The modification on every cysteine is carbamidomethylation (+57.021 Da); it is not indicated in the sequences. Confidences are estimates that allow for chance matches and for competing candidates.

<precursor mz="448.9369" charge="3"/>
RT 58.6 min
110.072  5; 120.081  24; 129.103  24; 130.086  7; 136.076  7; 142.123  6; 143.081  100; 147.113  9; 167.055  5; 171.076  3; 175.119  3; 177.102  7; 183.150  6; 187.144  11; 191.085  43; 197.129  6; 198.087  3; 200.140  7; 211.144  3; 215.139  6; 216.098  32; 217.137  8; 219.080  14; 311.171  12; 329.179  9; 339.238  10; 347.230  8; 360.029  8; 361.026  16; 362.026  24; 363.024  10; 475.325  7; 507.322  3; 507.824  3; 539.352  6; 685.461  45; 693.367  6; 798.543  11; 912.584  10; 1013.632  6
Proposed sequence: SMITNLPLKSLK - 99%
Mods: none
Formula: C60H109N15O17S
Theoretical neutral mass: 1343.7847 Da
Precursor error: +3.1 ppm
Cleavages seen: 8 of 11
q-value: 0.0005
Protein: Uncharacterized protein (DPMN_026951, A0A9D4LUD5)
Order taken from the database: S1-M2, P7-L8, S10-L11
Identified fragments:
110.072  5 unknown; 120.081  24 unknown; 129.103  24 y1-H2O; 130.086  7 y1-NH3; 136.076  7 unknown; 142.123  6 unknown; 143.081  100 unknown; 147.113  9 y1; 167.055  5 unknown; 171.076  3 unknown; 175.119  3 unknown; 177.102  7 unknown; 183.150  6 unknown; 187.144  11 unknown; 191.085  43 a2; 197.129  6 unknown; 198.087  3 unknown; 200.140  7 unknown; 211.144  3 unknown; 215.139  6 unknown; 216.098  32 unknown; 217.137  8 unknown; 219.080  14 b2; 311.171  12 internal-ITN-H2O; 329.179  9 internal-ITN; 339.238  10 internal-PLK; 347.230  8 y3; 360.029  8 unknown; 361.026  16 unknown; 362.026  24 unknown; 363.024  10 unknown; 475.325  7 y4; 507.322  3 y9^2+; 507.824  3 y9^2+ isotope; 539.352  6 internal-PLKSL; 685.461  45 y6; 693.367  6 unknown; 798.543  11 y7; 912.584  10 y8; 1013.632  6 y9

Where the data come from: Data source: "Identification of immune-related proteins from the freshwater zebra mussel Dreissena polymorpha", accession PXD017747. The sample is from Dreissena polymorpha. Peptides were generated by digestion with trypsin. The spectra were recorded on Q Exactive HF.